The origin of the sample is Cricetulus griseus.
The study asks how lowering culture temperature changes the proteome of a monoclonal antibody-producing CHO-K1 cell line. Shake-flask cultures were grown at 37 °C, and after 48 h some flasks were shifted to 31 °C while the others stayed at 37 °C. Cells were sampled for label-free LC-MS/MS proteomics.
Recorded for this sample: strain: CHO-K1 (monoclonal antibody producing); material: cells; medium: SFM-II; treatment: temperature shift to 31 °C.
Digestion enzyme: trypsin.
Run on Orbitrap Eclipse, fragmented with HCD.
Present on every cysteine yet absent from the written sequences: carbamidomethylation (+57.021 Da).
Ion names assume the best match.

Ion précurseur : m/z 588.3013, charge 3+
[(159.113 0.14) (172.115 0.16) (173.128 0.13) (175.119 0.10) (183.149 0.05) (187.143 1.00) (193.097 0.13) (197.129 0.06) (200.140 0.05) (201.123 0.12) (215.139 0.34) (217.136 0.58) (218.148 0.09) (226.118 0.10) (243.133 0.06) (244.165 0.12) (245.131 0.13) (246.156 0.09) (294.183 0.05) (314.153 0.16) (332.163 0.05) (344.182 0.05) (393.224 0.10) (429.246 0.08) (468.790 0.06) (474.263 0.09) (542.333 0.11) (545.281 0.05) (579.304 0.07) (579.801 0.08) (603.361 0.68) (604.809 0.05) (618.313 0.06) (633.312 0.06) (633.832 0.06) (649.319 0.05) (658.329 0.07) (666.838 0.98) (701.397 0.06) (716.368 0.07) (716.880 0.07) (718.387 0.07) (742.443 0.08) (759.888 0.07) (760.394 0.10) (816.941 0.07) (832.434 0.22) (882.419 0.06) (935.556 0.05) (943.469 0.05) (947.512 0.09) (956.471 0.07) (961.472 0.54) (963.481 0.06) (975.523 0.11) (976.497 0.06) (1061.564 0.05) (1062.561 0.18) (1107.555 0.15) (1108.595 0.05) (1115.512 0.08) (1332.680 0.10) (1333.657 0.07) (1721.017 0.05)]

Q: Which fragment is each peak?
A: 200.14: y2-H2O, 201.12: y2-NH3, 217.14: a2, 218.15: y2, 245.13: b2, 314.15: b3-H2O, 332.16: b3, 474.26: y8++, 545.28: y9-H2O++, 618.31: y10++, 649.32: b11-H2O++, 658.33: b11++, 666.84: y11++, 701.40: y6, 716.37: y12++, 759.89: y13++, 760.39: y13++ isotope, 1107.56: y9, 1332.68: y11

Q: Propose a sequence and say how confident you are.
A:
#1 MLSVPQCFVRPTEAK (0.99)

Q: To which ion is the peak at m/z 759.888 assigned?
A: m/z 759.888: y13++, the last 13 residues (SVPQCFVRPTEAK), charge 2+.